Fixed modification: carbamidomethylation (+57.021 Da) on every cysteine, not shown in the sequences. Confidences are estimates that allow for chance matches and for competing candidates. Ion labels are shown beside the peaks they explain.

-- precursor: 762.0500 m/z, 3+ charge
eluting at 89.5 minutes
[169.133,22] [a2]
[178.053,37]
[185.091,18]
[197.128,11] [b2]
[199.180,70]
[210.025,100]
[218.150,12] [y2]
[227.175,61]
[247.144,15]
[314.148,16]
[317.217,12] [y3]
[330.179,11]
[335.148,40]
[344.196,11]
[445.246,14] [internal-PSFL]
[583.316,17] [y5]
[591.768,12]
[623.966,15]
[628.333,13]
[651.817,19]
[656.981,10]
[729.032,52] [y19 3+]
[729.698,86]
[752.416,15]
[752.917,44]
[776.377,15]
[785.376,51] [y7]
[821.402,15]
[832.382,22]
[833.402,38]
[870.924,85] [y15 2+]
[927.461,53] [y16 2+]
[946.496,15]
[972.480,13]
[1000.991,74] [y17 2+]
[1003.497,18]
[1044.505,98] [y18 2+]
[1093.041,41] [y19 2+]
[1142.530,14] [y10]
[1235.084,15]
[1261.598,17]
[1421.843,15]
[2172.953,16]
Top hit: VPSFLVIRDDEEVSDEHVAK
Reliability: very strong, 99%
Mods: none; Chemical formula: C100H158N26O35; Theoretical neutral mass: 2283.1383 Da; Bonds covered: 10 of 19; From protein: Piwi domain-containing protein (csr-1, H2KZD5); Species: Caenorhabditis elegans; Order not shown by the fragments: V6-D10, E11-V13, S14-D15, E16-H17, A19-K20

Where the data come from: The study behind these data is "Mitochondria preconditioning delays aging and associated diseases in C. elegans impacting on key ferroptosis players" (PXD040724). Taxon: Caenorhabditis elegans. Sample details: material: whole worms; extract: tryptic digest of worm lysate. Protease used: trypsin. Data were collected on Q Exactive.